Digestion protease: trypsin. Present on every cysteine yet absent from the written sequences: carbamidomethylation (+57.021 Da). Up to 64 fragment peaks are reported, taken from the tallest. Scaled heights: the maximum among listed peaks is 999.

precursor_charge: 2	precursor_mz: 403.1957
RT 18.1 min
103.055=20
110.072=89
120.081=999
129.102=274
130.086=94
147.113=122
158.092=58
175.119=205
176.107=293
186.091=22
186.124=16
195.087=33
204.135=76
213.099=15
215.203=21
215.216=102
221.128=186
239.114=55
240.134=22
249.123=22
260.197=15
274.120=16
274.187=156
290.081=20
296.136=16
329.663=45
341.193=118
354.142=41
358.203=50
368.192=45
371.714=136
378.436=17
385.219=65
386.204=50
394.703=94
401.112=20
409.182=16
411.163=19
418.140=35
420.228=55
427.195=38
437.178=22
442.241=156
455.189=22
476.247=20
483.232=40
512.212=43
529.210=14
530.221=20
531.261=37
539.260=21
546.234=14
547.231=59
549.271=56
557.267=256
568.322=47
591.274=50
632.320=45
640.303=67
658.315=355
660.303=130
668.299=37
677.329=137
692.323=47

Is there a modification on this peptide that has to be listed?
No, nothing to report.

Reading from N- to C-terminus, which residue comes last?
K = lysine.

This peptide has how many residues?
It contains 7 residues.

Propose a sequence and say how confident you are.
FTDTHGK (prob. 0.99)

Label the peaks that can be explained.
120.081: imm. F | 658.315: y(6) | 129.102: y(1)-H2O | 557.267: y(5) | 221.128: a(2) | 442.241: y(4) | 147.113: y(1) | 341.193: y(3) | 130.086: y(1)-NH3 | 110.072: imm. H | 204.135: y(2) | 640.303: y(6)-H2O | 239.114: internal TH | 329.663: y(6)^2+ | 354.142: internal DTH | 195.087: internal HG | 455.189: internal TDTH | 249.123: b(2) | 539.260: y(5)-H2O | 411.163: internal DTHG | 186.124: y(2)-H2O | 296.136: internal THG

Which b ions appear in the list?
b2.